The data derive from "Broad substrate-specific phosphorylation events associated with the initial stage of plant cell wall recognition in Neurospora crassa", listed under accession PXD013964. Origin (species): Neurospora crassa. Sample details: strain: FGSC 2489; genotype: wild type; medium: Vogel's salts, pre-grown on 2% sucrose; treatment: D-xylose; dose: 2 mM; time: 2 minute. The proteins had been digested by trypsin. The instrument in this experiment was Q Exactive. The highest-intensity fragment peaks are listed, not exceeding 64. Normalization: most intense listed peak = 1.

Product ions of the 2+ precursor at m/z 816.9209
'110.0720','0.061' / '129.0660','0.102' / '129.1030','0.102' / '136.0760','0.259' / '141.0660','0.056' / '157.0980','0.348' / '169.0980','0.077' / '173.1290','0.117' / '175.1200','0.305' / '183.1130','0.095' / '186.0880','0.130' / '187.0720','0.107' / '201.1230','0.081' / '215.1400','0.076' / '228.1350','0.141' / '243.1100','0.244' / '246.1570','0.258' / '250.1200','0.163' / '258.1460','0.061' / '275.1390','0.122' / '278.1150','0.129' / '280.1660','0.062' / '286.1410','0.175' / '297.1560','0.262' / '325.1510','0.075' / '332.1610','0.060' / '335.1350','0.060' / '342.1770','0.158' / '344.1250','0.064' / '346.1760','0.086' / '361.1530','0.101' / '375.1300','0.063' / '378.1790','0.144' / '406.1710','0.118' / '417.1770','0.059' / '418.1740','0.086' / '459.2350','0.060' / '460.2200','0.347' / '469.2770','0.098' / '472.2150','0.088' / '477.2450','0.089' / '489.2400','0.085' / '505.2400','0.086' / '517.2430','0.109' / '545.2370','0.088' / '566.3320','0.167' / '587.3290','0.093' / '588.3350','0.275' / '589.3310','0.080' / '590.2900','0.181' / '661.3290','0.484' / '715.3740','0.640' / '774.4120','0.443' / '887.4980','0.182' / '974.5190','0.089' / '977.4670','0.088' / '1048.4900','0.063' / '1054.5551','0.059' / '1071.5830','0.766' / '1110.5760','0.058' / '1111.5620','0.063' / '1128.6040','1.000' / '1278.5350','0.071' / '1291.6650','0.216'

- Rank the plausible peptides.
  * VGANYGPSLLATNEAR (confident)

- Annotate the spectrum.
  1128.6040 = y11, 1071.5830 = y10, 661.3290 = y6, 774.4120 = y7, 157.0980 = b2, 175.1200 = y1, 136.0760 = immonium Y, 246.1570 = y2, 243.1100 = internal GAN, 1291.6650 = y12, 887.4980 = y8, 590.2900 = y5, 250.1200 = internal NY-CO, 342.1770 = b4, 228.1350 = b3, 186.0880 = internal AN, 278.1150 = internal NY, 406.1710 = internal GANY, 173.1290 = internal SL-CO, 129.1030 = a2, 129.0660 = internal GA, 183.1130 = internal SL-H2O, 974.5190 = y9, 477.2450 = a5, 472.2150 = y4-NH3, 545.2370 = b6-NH3, 505.2400 = b5, 489.2400 = y4, 201.1230 = internal SL, 325.1510 = b4-NH3, 335.1350 = internal NYG, 1054.5551 = y10-NH3

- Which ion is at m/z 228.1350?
  The m/z 228.1350 peak is b3, meaning the first 3 residues (VGA), charge 1+.